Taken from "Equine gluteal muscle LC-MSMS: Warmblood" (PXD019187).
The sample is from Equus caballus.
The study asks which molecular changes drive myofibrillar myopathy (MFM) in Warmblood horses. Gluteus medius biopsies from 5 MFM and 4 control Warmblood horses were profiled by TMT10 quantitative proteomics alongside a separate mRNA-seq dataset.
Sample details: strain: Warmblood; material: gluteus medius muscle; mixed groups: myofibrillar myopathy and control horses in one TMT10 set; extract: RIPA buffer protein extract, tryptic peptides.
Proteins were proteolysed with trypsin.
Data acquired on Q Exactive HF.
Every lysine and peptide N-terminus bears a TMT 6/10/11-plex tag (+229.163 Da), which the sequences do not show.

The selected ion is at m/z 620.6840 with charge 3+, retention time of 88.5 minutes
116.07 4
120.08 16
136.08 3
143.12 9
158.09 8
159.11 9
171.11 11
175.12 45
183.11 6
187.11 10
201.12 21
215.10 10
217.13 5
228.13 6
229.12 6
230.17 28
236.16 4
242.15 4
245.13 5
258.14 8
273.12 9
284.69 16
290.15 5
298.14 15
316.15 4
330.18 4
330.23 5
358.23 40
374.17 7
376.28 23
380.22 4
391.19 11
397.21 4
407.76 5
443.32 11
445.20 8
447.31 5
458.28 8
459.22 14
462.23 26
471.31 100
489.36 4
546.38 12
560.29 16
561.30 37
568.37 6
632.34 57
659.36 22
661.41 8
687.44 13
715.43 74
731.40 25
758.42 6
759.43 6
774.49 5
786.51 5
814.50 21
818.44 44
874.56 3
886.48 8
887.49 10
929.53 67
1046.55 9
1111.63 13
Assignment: QLPFVDISVAVATDR, high
Chemical formula: C81[13C]4H139N20[15N]O25 | Mass error: -2.9 ppm | Intensity explained: 82% | Cleavages seen: 14 of 14 | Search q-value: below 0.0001
Assignments:
175.12 → y1
290.15 → y2
391.19 → y3
462.23 → y4
561.30 → y5
632.34 → y6
731.40 → y7
818.44 → y8
1046.55 → y10
358.23 → b1
471.31 → b2
568.37 → b3
715.43 → b4
814.50 → b5
929.53 → b6
158.09 → y1-NH3
273.12 → y2-NH3
374.17 → y3-NH3
445.20 → y4-NH3
1111.63 → b8-H2O
330.23 → a1
443.32 → a2
687.44 → a4
786.51 → a5
143.12 → VA-CO internal
159.11 → SV-CO internal
171.11 → VA internal
183.11 → IS-H2O internal
187.11 → SV internal
201.12 → IS internal
215.10 → VD internal
217.13 → PF-CO internal
229.12 → DI internal
242.15 → AVA internal
245.13 → PF internal
258.14 → SVA internal
298.14 → DIS-H2O internal
316.15 → DIS internal
459.22 → PFVD internal
120.08 → immonium F
230.17 → whole tag